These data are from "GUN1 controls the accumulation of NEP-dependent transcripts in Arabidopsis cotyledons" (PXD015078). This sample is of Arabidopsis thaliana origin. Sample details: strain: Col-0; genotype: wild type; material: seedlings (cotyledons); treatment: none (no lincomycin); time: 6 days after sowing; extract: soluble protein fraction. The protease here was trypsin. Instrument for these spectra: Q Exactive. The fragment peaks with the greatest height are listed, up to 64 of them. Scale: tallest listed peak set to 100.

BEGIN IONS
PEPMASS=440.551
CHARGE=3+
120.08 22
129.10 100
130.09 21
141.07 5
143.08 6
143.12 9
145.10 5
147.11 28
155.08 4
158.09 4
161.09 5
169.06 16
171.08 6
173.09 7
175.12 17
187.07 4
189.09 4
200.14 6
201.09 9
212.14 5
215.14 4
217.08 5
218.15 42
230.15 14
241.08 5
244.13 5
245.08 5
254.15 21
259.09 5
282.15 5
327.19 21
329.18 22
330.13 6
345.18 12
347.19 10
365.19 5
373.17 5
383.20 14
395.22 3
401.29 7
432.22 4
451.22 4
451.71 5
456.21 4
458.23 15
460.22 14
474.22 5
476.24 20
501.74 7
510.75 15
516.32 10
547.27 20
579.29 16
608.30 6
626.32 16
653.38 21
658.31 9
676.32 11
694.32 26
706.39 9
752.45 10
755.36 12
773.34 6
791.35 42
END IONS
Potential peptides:
  EGITKDEAEEAK [almost certain]
Elemental formula: C54H90N14O24; Explained intensity: 69%; Backbone bonds with an ion: 10 of 11; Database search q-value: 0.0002
What each peak is: y1-18 = 129.10, y2 = 218.15, y7 = 791.35, y1 = 147.11, y3-18 = 329.18, y1-17 = 130.09, y5 = 547.27, y4 = 476.24, b6-18 = 626.32, b2-18 = 169.06, y4-18 = 458.23, y9^2 = 510.75, int(TK) = 230.15, b4-18 = 383.20, y8^2 = 460.22, int(TKD) = 345.18, b7-18 = 755.36, y6 = 676.32, y3 = 347.19, y6-18 = 658.31, int(EA) = 201.09, int(EA-28) = 173.09, y9-18^2 = 501.74, int(EAE) = 330.13, y2-18 = 200.14, y7-18 = 773.34, int(TK-18) = 212.14, y8-17^2 = 451.71, int(TKDE) = 474.22, int(KDE) = 373.17, int(EE) = 259.09, int(DE) = 245.08, int(DE-28) = 217.08, int(KD) = 244.13, b3-18 = 282.15, int(EE-18) = 241.08, int(IT) = 215.14, y8-18^2 = 451.22, b2 = 187.07